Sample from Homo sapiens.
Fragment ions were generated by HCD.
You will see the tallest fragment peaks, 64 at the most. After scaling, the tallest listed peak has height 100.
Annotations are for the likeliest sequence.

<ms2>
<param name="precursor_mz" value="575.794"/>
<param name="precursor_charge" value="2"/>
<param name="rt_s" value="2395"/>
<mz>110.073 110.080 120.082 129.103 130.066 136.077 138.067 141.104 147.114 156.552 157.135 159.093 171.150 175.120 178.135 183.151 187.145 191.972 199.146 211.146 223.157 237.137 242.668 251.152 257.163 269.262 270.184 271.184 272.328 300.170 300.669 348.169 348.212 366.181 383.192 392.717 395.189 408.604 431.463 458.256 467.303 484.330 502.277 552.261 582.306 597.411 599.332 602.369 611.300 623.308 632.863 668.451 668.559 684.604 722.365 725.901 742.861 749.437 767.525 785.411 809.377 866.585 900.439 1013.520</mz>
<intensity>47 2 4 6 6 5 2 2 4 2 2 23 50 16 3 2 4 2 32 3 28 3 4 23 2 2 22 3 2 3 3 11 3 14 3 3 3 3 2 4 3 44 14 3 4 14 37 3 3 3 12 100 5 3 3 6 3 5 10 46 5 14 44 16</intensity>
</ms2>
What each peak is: y1 at 175.120, y4 at 502.277, y5 at 599.332, y5^2 at 300.170, y6 at 785.411, y7 at 900.439, y8 at 1013.520, b2 at 251.152, b3 at 366.181, b4 at 552.261, y5-NH3 at 582.306, b3-H2O at 348.169, a2 at 223.157, immonium H at 110.073, immonium W at 159.093
Proposed peptide: HLDWPAQQR (99%)
Modified residues: none; Molecular formula: C51H75N17O14; Monoisotopic mass: 1149.5679 Da; Matched intensity: 43%; Order taken from the database: A6-Q8